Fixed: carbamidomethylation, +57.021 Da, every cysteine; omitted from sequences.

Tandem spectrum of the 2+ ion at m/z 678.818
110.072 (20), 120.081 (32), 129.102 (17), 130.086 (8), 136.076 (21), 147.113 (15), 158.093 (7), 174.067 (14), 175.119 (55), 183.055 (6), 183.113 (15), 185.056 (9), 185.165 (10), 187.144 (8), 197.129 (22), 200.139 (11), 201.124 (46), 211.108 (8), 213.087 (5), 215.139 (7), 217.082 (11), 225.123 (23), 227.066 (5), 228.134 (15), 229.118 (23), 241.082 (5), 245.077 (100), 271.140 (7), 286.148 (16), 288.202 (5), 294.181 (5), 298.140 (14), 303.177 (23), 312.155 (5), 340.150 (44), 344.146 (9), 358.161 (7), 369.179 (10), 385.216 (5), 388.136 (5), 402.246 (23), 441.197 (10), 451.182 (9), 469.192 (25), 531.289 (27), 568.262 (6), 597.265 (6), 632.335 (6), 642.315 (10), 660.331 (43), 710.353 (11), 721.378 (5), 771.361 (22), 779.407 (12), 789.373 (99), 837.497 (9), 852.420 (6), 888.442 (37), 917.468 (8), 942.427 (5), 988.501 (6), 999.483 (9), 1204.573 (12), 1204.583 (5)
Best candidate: (pyro)-QLDEVEEEVQR (99%)
Chemical formula: C56H89N15O24 | Share of listed intensity explained: 69% | Bonds covered: 9 of 10 | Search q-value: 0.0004 | Order not fixed by the main ion series: Q1-L2
Identified fragments: 175.12 = y1 | 303.18 = y2 | 402.25 = y3 | 531.29 = y4 | 660.33 = y5 | 789.37 = y6 | 888.44 = y7 | 225.12 = b2 | 340.15 = b3 | 469.19 = b4 | 568.26 = b5 | 158.09 = y1-NH3 | 286.15 = y2-NH3 | 385.22 = y3-NH3 | 642.32 = y5-H2O | 771.36 = y6-H2O | 999.48 = y8-H2O | 451.18 = b4-H2O | 197.13 = a2 | 312.16 = a3 | 441.20 = a4 | 200.14 = VQ-CO internal | 201.12 = LD-CO internal | 217.08 = DE-CO internal | 227.07 = DE-H2O internal | 228.13 = VQ internal | 229.12 = LD internal | 245.08 = DE internal | 344.15 = DEV internal | 358.16 = LDE internal | 388.14 = EEE internal

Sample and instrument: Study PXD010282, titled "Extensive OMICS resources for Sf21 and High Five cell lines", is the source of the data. Species listed for the study: Spodoptera frugiperda and Trichoplusia ni. The proteins underwent trypsin digestion. Charge deconvolution was applied to those fragments whose charge was readable.